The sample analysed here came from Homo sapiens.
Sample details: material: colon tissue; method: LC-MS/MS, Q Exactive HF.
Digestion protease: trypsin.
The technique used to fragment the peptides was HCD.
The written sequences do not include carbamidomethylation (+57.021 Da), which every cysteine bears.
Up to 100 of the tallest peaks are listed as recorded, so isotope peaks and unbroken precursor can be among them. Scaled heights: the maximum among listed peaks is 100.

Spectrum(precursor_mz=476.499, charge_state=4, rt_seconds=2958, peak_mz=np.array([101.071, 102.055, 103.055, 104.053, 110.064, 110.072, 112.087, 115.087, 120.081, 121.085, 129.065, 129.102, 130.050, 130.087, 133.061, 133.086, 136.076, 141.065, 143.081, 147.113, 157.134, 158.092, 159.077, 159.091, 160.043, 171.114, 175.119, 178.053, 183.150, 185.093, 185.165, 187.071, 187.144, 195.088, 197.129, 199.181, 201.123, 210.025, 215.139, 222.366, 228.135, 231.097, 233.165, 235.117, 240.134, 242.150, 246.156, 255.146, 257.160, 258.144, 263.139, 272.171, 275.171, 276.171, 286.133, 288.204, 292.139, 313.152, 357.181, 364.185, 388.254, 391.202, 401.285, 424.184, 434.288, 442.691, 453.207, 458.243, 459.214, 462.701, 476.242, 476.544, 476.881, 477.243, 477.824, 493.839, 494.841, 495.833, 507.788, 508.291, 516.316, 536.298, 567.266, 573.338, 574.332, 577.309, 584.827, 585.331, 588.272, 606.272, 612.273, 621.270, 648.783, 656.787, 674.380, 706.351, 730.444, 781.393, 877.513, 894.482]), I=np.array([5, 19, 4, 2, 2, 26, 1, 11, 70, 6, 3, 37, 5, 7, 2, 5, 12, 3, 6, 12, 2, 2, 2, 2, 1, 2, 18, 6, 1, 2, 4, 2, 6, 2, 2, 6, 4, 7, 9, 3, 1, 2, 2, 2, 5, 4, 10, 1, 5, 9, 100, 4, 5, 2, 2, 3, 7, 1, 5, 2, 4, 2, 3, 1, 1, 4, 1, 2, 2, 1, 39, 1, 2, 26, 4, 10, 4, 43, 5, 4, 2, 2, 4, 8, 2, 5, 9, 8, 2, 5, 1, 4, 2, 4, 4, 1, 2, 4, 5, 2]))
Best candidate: FKDNTEPGHFQTLLQK
Conf.: 99%
Modified residues: none; Formula: C86H131N23O26; Share of listed intensity explained: 35%; Backbone bonds with an ion: 10 of 15; Taxon: Homo sapiens; Observed mass: 1901.967 Da; Order not fixed by the main ion series: F1-K2, N4-E6, Q11-L13
Identified fragments: 101.07 imm Q | 102.06 imm E | 110.07 imm H | 120.08 imm F | 121.09 imm F iso1 | 129.10 y1-H2O | 130.09 y1-NH3 | 147.11 y1 | 257.16 y2-H2O | 258.14 y2-NH3 | 275.17 y2 | 276.17 b2 | 292.14 internal PGH | 388.25 y3 | 391.20 b3 | 507.79 y8++ | 508.29 y8++ iso1 | 536.30 y9++ | 567.27 internal PGHFQ | 584.83 y10++ | 585.33 y10++ iso1 | 588.27 b5-H2O | 730.44 y6 | 877.51 y7
Another precursor seems to contribute: KTSCEFTGDILR (3+), giving 175.12 y1 | 288.20 y2 | 401.29 y3 | 516.32 y4 | 573.34 y5 | 674.38 y6